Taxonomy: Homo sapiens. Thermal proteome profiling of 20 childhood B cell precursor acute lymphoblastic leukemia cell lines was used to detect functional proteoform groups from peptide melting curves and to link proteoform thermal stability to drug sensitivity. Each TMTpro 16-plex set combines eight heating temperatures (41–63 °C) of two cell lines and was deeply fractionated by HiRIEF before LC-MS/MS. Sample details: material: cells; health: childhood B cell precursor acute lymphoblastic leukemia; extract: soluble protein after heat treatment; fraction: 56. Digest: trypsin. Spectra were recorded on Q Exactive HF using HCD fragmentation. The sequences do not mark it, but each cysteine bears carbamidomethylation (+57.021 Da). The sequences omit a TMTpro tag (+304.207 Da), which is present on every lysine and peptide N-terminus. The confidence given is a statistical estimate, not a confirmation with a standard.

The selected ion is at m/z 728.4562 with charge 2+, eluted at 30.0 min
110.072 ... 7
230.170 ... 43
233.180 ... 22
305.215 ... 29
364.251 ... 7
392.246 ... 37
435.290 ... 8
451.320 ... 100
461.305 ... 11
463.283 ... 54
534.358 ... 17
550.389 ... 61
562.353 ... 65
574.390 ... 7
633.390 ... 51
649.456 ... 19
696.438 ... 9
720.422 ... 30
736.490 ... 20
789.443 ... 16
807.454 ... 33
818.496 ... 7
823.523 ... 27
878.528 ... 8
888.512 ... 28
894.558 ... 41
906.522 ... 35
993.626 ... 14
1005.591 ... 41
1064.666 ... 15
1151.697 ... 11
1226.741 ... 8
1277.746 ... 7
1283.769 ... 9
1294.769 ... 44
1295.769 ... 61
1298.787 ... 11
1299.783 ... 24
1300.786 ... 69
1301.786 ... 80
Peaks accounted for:
y(1) 451.32
b(3) 562.35
y(2) 550.39
b(2) 463.28
b(4) 633.39
b(8) 1005.59
y(6) 894.56
b(1) 392.25
b(7) 906.52
b(6) 807.45
b(5) 720.42
intact tag 305.22
b(7)-H2O 888.51
y(5) 823.52
y(4) 736.49
y(3) 649.46
a(3) 534.36
b(6)-H2O 789.44
y(8) 1064.67
y(7) 993.63
a(7) 878.53
a(2) 435.29
a(1) 364.25
Interpretation: SAVASSVVK (confident, 99%)
Mods: only the fixed ones | Calculated monoisotopic mass: 1454.8954 Da | Cleavages seen: 8 of 8 | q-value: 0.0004 | Protein: Histone deacetylase 7 (HDAC7, Q8WUI4) | Position in protein: 78-86 | Order not shown by the fragments: none